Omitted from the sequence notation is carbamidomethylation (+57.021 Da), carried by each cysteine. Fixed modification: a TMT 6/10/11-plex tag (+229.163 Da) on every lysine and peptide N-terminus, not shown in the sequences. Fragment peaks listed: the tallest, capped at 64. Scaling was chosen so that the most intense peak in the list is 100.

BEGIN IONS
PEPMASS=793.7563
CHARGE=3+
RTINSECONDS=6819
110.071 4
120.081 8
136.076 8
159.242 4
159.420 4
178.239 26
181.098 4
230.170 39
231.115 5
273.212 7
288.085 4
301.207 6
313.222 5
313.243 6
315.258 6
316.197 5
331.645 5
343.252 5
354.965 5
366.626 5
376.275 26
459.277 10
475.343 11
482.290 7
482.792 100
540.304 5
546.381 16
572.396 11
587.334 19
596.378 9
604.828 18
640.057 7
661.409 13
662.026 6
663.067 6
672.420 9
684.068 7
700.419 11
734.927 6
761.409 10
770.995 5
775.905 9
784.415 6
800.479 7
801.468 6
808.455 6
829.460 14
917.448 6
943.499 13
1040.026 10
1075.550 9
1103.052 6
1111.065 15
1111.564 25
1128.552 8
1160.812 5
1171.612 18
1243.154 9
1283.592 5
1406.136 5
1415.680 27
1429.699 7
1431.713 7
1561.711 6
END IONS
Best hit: AGTQIENIDEDFRDGLK (confident)
Error: -0.5 ppm | Bond coverage: 12 of 16 | Neutral mass: 2378.247 Da | Residues the ladder does not order: G2-T3, I8-D9, F12-R13, G15-L16
Matched peaks: y_1 at 376.28 | y_3 at 546.38 | y_4 at 661.41 | y_6++ at 482.79 | y_7++ at 540.30 | y_8++ at 604.83 | y_11++ at 775.91 | y_16++ at 1040.03 | b_1 at 301.21 | b_3 at 459.28 | b_4 at 587.33 | b_5 at 700.42 | b_6 at 829.46 | b_7 at 943.50 | b_9 at 1171.61 | b_11 at 1415.68 | b_14++ at 917.45 | y_5-NH3 at 800.48 | a_1 at 273.21 | a_5 at 672.42 | a_6 at 801.47 | immonium F at 120.08 | intact tag at 230.17

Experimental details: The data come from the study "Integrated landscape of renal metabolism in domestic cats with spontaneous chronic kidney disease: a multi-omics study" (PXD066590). Material from Felis catus was analysed. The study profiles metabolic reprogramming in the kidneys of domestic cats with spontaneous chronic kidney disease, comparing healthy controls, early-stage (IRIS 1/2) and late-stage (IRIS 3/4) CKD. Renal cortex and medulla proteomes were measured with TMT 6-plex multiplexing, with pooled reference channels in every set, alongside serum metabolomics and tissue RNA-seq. Recorded for this sample: material: kidney medulla. Peptides were generated by digestion with trypsin. MS/MS acquired on Orbitrap Fusion Lumos.